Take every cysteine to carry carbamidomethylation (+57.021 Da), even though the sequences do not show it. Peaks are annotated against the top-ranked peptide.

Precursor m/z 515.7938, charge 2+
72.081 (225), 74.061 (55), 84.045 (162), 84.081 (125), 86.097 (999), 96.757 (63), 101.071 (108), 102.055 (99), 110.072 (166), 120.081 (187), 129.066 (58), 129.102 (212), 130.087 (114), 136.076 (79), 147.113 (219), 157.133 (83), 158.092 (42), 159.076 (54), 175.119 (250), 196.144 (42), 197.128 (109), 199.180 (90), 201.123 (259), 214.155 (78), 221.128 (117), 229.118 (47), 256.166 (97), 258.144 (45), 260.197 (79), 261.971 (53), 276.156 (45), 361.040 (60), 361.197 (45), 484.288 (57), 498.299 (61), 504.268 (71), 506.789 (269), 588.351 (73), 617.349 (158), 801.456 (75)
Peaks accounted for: 147.11 y1 +K, 276.16 y2 +E, 504.27 y4 +EV, 617.35 y5 +I, 129.10 y1-H2O, 130.09 y1-NH3, 258.14 y2-H2O, 101.07 a1, 506.79 prec-H2O++, 201.12 internal-EV-CO, 229.12 internal-EV, 72.08 immonium V, 74.06 immonium T, 84.05 immonium E-H2O, 84.08 immonium K-NH3, 86.10 immonium L/I, 102.06 immonium E
Potential peptides:
#1 QTAIIEVEK	high
PTMs: none | Calculated mass: 1029.5706 Da | Precursor mass error: +2.3 ppm | Intensity explained: 61% | Cleavages seen: 4 of 8 | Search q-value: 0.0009

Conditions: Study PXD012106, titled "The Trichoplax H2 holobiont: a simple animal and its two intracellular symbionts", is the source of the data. Derived from Trichoplax sp. H2. Experimental condition: material: whole animals. Proteolysis: trypsin. Precursors were fragmented using HCD; instrument: Q Exactive.